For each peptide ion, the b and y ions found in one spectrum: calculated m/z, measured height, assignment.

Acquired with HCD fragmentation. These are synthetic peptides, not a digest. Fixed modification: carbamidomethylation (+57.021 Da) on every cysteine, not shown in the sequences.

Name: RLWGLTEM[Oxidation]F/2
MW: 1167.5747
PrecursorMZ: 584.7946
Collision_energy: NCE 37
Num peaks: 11
166.086 25 y1+
270.192 12 b2+
313.122 33 y2+
364.216 3 b6++
442.164 1 y3+
456.272 16 b3+
513.293 38 b4+
626.377 54 b5+
727.425 33 b6+
856.468 100 b7+
1003.503 8 b8+

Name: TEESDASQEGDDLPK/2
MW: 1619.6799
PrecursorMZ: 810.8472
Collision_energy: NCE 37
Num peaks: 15
147.113 20 y1+
231.098 88 b2+
244.166 100 y2+
357.250 26 y3+
360.140 15 b3+
472.277 19 y4+
562.199 6 b5+
587.304 6 y5+
644.325 28 y6+
773.368 19 y7+
901.426 7 y8+
988.458 27 y9+
1059.495 18 y10+
1174.522 9 y11+
1261.554 12 y12+

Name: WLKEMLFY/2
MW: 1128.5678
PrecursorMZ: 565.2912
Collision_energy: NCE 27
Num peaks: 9
182.081 100 y1+
300.171 11 b2+
329.150 51 y2+
401.220 4 b6++
688.349 15 b5+
801.433 67 b6+
830.412 32 y6+
943.496 14 y7+
948.501 60 b7+

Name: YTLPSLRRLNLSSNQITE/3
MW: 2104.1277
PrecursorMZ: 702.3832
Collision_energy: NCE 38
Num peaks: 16
148.060 70 y1+
249.108 100 y2+
265.118 25 b2+
494.290 2 b8++
562.287 2 b5+
607.854 3 b10++
664.396 3 b11++
675.371 12 b6+
707.912 5 b12++
751.428 16 b13++
808.449 80 b14++
864.474 14 y15++
872.479 88 b15++
921.016 3 y16++
929.021 5 b16++
971.539 3 y17++

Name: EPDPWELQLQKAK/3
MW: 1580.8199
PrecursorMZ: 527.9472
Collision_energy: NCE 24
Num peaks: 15
147.113 4 y1+
218.150 2 y2+
227.103 4 b2+
294.197 2 y5++
358.227 3 y6++
414.769 10 y7++
474.303 1 y4+
479.290 18 y8++
572.330 19 y9++
587.388 4 y5+
620.856 100 y10++
678.370 42 y11++
715.446 3 y6+
828.530 2 y7+
957.573 3 y8+

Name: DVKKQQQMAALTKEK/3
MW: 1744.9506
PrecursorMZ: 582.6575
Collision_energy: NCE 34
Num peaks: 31
147.113 86 y1+
215.103 49 b2+
276.155 43 y2+
300.179 5 b5++
309.695 8 y5++
345.213 8 y6++
364.208 14 b6++
380.732 8 y7++
404.250 30 y3+
428.238 11 b7++
446.252 5 y8++
471.293 5 b4+
493.758 14 b8++
505.298 59 y4+
529.277 14 b9++
564.795 14 b10++
599.351 14 b5+
618.382 49 y5+
621.337 11 b11++
638.340 5 y11++
689.419 89 y6+
702.387 57 y12++
727.410 16 b6+
735.909 8 b13++
760.456 100 y7+
766.435 81 y13++
800.430 11 b14++
855.468 11 b7+
891.497 43 y8+
1019.555 5 y9+
1128.583 5 b10+

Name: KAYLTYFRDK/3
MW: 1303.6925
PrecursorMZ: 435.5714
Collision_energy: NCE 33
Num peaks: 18
147.113 20 y1+
200.139 6 b2+
262.140 4 y2+
283.158 4 y4++
363.203 20 b3+
364.690 15 y5++
415.214 13 y6++
418.241 24 y3+
471.756 15 y7++
476.287 22 b4+
553.287 11 y8++
565.309 100 y4+
577.334 9 b5+
579.801 7 b9++
588.806 20 y9++
728.373 93 y5+
829.420 96 y6+
942.504 39 y7+